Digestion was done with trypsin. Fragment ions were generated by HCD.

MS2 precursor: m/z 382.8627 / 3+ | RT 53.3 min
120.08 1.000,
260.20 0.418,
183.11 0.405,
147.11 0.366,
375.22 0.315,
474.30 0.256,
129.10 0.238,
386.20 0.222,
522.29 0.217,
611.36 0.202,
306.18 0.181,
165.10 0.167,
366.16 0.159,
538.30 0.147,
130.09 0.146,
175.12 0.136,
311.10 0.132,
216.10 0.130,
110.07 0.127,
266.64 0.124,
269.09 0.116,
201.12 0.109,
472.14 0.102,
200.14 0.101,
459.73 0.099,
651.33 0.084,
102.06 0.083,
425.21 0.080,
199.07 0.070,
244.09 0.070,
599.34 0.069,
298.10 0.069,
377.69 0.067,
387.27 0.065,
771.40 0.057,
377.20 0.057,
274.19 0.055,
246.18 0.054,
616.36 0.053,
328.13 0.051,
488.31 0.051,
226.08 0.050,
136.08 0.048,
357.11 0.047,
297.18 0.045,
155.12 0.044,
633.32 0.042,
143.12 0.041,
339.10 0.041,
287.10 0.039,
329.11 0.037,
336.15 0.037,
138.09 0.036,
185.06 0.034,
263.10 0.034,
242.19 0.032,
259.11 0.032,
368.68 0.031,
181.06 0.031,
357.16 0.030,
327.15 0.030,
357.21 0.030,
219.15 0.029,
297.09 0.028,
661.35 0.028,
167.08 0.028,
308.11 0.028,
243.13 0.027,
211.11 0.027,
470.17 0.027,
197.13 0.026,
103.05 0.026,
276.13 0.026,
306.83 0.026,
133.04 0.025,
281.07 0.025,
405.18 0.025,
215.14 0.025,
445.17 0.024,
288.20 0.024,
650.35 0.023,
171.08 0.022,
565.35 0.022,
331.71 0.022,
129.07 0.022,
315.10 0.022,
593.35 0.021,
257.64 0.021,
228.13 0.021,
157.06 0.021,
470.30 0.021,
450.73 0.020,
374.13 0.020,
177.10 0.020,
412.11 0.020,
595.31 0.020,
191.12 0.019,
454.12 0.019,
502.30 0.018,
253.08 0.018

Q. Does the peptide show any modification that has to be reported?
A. Yes. On the peptide: carbamidomethylation on C4.

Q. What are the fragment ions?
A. y1 +R 175.12; y2 +V 274.19; y3 +L 387.27; y4 +S 474.30; y5 +H 611.36; y5 2+ 306.18; y6 +C[Carbamidomethyl] 771.40; y6 2+ 386.20; y7 2+ +F 459.73; y7 3+ 306.83; y5-H2O 593.35; y5-H2O 2+ 297.18; y6-H2O 2+ 377.20; y6-NH3 2+ 377.69; y7-H2O 2+ 450.73; b2-H2O 211.11; a1 102.06; a2 201.12; int(FC[Carbamidomethyl]H) 445.17; H immonium 110.07; F immonium 120.08; C(cam) immonium 133.04

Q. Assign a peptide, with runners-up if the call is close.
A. EVFC[Carbamidomethyl]HSLVR
Match confidence: confident
Other possibilities: -